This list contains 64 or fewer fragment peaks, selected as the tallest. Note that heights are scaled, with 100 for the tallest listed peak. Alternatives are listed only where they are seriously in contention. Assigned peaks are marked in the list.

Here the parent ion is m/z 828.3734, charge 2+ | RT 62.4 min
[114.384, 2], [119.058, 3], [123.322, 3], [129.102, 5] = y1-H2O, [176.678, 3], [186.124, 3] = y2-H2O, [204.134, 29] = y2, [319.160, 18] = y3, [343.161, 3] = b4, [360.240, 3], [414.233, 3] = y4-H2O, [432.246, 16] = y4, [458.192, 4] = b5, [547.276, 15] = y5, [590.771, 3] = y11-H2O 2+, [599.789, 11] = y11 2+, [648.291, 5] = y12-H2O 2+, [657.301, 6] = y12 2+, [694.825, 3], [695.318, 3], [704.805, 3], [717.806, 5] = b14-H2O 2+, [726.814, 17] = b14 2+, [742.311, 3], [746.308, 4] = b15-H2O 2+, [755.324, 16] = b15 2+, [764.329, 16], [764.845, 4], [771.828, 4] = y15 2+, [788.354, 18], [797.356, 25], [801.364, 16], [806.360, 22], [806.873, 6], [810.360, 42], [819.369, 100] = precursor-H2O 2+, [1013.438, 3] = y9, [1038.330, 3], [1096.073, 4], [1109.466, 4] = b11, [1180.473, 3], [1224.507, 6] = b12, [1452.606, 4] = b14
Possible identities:
- LGGDDGKTEVVDIDGK plus a calcium ion in place of two protons (+37.947 Da), site not determined (high)
Protein: Flagellin (fliC, P04949); Location: 361-376; Observed mass: 1654.732 Da

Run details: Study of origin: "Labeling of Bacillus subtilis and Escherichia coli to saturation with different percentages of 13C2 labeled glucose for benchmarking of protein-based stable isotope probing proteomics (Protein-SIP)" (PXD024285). Organisms in this study: Escherichia coli and Bacillus subtilis subsp. subtilis 6051-HGW. Cleavage enzyme: trypsin. Instrument and fragmentation method: Q Exactive Plus, HCD.